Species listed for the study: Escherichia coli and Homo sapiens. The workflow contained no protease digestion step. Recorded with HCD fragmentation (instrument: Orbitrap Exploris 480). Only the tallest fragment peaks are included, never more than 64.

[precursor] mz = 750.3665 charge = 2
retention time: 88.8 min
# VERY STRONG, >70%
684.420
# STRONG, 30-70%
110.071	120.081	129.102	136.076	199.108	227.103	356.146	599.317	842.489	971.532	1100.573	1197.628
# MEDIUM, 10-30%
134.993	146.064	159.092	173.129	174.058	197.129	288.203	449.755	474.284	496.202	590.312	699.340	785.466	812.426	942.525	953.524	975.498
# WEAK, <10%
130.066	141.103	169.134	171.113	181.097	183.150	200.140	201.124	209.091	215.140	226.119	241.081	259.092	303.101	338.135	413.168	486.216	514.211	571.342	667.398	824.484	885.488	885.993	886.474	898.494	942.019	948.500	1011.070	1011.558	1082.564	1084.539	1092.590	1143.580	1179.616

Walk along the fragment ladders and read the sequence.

The precursor has m/z 750.3665 and charge 2+, which gives a neutral mass of 1498.718 Da.

Starting from water plus a proton (19.018), the y series reads from the C-terminus:
y2 288.203: +269.185 = maybe L/I + R; order not shown
y3 474.284: +186.081 = W
y5 684.420: +210.136 = maybe L/I + P; order not shown
y6 785.466: +101.046 = T
y7 842.489: +57.023 = G
y8 971.532: +129.043 = E
y9 1100.573: +129.041 = E
y10 1197.628: +97.055 = P
The last y ion falls 302.10 short of MH+, which corresponds to a gap (residues unknown)

b fragments, read from the N-terminus, starting with one proton (1.007):
b1 174.058: +173.051 = M with the terminal +42.01
b2 303.101: +129.043 = E

These singly charged ions give only part of the sequence: (+42.01)-MEPEEGT<210.136>W<269.185>.

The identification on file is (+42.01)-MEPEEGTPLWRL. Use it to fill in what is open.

PL accounts for the 210.136 gap (calc. 210.137).
RL accounts for the 269.185 gap (calc. 269.185).
Calculated mass 1498.713 Da; observed 1498.718 Da.

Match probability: 0.99
Explained peaks:
146.064 a1
159.092 immonium W
171.113 TP-CO internal
174.058 b1
181.097 TP-H2O internal
199.108 TP internal
209.091 EP-H2O internal
227.103 EP internal
241.081 EE-H2O internal
259.092 EE internal
288.203 y2
303.101 b2
338.135 EPE-H2O internal
356.146 EPE internal
413.168 PEEG internal
474.284 y3
514.211 PEEGT internal
590.312 y10-H2O++
599.317 y10++
667.398 y5-NH3
684.420 y5
785.466 y6
824.484 y7-H2O
842.489 y7
953.524 y8-H2O
971.532 y8
1082.564 y9-H2O
1100.573 y9
1179.616 y10-H2O
1197.628 y10